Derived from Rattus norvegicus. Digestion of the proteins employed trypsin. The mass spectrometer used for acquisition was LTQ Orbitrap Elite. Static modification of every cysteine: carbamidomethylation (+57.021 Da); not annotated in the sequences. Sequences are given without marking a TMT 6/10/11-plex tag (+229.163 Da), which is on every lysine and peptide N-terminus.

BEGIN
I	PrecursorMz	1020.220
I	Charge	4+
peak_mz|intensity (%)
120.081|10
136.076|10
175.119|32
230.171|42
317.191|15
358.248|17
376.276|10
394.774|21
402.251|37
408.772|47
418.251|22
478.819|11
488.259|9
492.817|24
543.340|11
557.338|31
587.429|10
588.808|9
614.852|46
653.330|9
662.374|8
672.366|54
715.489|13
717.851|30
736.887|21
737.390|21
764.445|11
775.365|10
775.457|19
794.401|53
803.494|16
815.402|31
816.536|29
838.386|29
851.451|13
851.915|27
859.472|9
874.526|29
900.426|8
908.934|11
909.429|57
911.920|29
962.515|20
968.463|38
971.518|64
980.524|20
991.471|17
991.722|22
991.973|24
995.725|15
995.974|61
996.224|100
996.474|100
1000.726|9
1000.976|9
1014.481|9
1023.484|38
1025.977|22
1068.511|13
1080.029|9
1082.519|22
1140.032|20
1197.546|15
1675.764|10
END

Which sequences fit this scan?
KGATPAEDDEDNDIDLFGS[Phospho]DEEEEDKEAAR (99%)

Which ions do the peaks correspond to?
y1: 175.119
y3: 317.191
y5: 803.494
y5^2+: 402.251
y8^2+: 588.808
y9^2+: 653.330
y10^2+: 717.851
y11^2+: 775.365
b1: 587.429
b3: 715.489
b3^2+: 358.248
b4: 816.536
b4^2+: 408.772
b6^2+: 492.817
b7^2+: 557.338
b8^2+: 614.852
b9^2+: 672.366
b10^2+: 736.887
b11^2+: 794.401
b13^2+: 908.934
y13-98: 1675.764
y13-98^2+: 838.386
y14-98^2+: 911.920
y15-98^2+: 968.463
y16-98^2+: 1025.977
y17-98^2+: 1082.519
y18-98^2+: 1140.032
b13-17^2+: 900.426
b15-17^2+: 1014.481
precursor-98^4+: 995.725
imm(F): 120.081
cleaved tag: 230.171
b10^2+ isotope: 737.390
precursor-98^4+ isotope: 995.974
precursor-98^4+ 2nd isotope: 996.224
precursor-98^4+ 3rd isotope: 996.474

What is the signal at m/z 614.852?
That peak, m/z 614.852, is b8^2+: the first 8 residues (KGATPAED), charge 2+.

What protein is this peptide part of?
Elongation factor 1-delta (Eef1d, Q68FR9), residues 144 to 173 (shared; other genes: 1).

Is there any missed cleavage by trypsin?
2, after K1 and K26.